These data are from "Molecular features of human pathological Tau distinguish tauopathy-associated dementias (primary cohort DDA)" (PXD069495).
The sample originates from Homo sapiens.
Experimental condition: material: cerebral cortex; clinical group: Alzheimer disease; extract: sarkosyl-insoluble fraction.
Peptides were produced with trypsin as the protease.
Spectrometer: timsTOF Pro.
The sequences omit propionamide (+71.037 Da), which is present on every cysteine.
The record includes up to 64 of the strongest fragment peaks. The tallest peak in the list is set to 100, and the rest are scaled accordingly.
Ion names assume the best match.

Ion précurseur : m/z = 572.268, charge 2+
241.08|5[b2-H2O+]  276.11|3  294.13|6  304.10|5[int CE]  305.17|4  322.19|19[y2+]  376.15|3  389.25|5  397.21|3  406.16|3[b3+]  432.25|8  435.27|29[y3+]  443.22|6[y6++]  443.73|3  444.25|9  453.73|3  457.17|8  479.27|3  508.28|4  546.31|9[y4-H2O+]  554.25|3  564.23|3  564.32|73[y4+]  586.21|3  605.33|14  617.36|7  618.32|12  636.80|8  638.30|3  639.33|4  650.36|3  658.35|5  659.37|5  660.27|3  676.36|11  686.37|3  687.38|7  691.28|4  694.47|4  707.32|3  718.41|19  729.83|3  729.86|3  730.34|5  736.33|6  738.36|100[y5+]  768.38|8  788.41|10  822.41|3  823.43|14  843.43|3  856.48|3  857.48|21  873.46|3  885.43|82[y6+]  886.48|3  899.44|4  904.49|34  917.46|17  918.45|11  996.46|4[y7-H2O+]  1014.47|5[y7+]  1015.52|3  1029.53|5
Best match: EEFCEIFR, probability 99%
Chemical formula: C51H74N12O16S; Theoretical neutral mass: 1142.5066 Da; Intensity explained: 49%; Bond coverage: 6 of 7; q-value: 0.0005; Source protein: CaM kinase-like vesicle-associated protein (CAMKV, Q8NCB2); Location: 33-40; Observed mass: 1142.521 Da; Termini: one end was not made by the enzyme